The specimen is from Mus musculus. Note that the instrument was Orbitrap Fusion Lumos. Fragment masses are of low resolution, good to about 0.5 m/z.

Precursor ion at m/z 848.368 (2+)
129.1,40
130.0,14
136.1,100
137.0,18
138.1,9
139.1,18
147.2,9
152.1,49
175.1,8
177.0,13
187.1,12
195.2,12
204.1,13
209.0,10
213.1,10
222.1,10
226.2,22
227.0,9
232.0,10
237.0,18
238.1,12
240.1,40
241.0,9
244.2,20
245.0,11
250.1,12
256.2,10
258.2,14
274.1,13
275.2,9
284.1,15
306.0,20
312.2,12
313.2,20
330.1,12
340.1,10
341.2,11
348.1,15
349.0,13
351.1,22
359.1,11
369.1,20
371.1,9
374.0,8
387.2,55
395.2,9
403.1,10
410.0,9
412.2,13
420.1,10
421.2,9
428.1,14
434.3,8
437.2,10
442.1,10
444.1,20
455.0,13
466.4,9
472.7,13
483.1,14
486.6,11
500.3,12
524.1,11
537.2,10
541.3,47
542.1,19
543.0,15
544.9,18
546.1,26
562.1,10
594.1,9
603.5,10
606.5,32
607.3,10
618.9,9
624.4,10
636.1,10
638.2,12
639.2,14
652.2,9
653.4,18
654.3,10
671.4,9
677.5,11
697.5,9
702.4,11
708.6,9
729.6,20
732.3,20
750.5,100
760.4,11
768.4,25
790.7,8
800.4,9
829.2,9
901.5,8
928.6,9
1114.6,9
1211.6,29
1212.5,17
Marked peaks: 387.2 (b3), 541.3 (b5), 240.1 (b2-H2O), 129.1 (y1-H2O), 606.5 (y12-H3PO4++ or y11++), 1211.6 (y12-H3PO4), 226.2 (y2-H2O), 244.2 (y2), 444.1 (y4-H3PO4), 313.2 (y3-H3PO4), 369.1 (b3-H2O), 653.4 (b6-NH3), 258.2 (b2), 639.2 (y5), 524.1 (b5-NH3 or y4-H2O), 359.1 (a3), 800.4 (y8-H3PO4), 652.2 (b6-H2O), 147.2 (y1), 1114.6 (y11-H3PO4)
Sequences that fit: {"EKEPGEQASTPMS[+79.9663]PK": "confident, 98%"}
PTMs: phosphorylation on S13
Intensity explained: 27%
Bonds covered: 6 of 14
From protein: Huntingtin (Htt, P42859)
Taxon: Mus musculus
Observed mass: 1694.721 Da